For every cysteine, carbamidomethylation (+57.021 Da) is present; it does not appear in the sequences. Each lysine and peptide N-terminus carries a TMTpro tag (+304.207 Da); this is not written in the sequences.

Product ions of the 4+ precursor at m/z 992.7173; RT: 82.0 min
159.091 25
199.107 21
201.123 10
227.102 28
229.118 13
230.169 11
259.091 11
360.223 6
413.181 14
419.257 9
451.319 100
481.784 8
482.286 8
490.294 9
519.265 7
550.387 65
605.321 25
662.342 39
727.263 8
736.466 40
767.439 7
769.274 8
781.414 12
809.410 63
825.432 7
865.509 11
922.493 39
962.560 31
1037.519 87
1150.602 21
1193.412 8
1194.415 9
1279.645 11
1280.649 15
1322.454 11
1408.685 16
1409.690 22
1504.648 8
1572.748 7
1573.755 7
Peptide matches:
#1 NADGFIDLEEYIGDMYSHDGNTDEPEWVK - 0.99
Calculated monoisotopic mass: 3966.8391 Da | Error: +0.2 ppm | Matched intensity: 89% | Bonds covered: 15 of 28 | Protein match: Calumenin (CALU, O43852) | Position in protein: 203-231 | Organism: Homo sapiens | Order not shown by the fragments: Y11-E24
Peak assignments:
451.319 → y1
550.387 → y2
736.466 → y3
865.509 → y4
962.560 → y5
481.784 → y5++
419.257 → b1
490.294 → b2
605.321 → b3
662.342 → b4
809.410 → b5
922.493 → b6
1037.519 → b7
1150.602 → b8
1279.645 → b9
1408.685 → b10
360.223 → y3-NH3++
781.414 → a5
199.107 → internal-EP-CO
201.123 → internal-ID-CO
227.102 → internal-EP
229.118 → internal-ID
259.091 → internal-EE
413.181 → internal-PEW
159.091 → Imm-W
482.286 → y5++ isotope
1280.649 → b9 isotope
1409.690 → b10 isotope

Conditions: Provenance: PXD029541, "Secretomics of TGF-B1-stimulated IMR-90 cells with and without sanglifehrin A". Source species: Homo sapiens. The sample: strain: IMR-90; material: lung fibroblast culture supernatant (secretome); method: TMT multiplexed, Orbitrap Fusion Lumos; extract: tryptic peptides. For digestion, trypsin was used.